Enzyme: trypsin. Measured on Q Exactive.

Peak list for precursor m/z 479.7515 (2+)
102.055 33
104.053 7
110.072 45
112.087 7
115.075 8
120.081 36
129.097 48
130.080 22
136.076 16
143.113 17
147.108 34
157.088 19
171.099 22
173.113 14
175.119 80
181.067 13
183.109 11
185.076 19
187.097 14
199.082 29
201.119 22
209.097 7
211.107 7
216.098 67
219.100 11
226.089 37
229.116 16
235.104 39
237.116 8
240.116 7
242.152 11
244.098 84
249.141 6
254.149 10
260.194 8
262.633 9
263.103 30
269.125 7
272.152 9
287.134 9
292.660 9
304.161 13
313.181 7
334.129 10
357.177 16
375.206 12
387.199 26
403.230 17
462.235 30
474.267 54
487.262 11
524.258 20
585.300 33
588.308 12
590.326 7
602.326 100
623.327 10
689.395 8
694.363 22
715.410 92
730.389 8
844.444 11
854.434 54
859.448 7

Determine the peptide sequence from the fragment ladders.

Precursor m/z = 479.7515, charge = 2+, neutral mass = 957.488 Da.

Here is the y series, read from the C-terminus and starting from water plus a proton (19.018):
y1 175.119: +156.101 = R
y2 304.161: +129.042 = E
y3 403.230: +99.069 = V
y4 474.267: +71.037 = A
y5 602.326: +128.059 = Q
y6 715.410: +113.084 = L/I
y7 844.444: +129.034 = E
Gap between the last y ion and the whole peptide (MH+): 114.05 = N

The matching peptide is NEIQAVER; 957.488 Da is its calculated mass. The ladders do not distinguish L from I.

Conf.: firm
Assignments: 102.055 [Imm-E]; 112.087 [Imm-R-17]; 175.119 [y1]; 216.098 [a2]; 287.134 [y2-17]; 292.660 [y5-18^2+]; 304.161 [y2]; 357.177 [b3]; 403.230 [y3]; 474.267 [y4]; 585.300 [y5-17]; 602.326 [y5]; 715.410 [y6]; 844.444 [y7]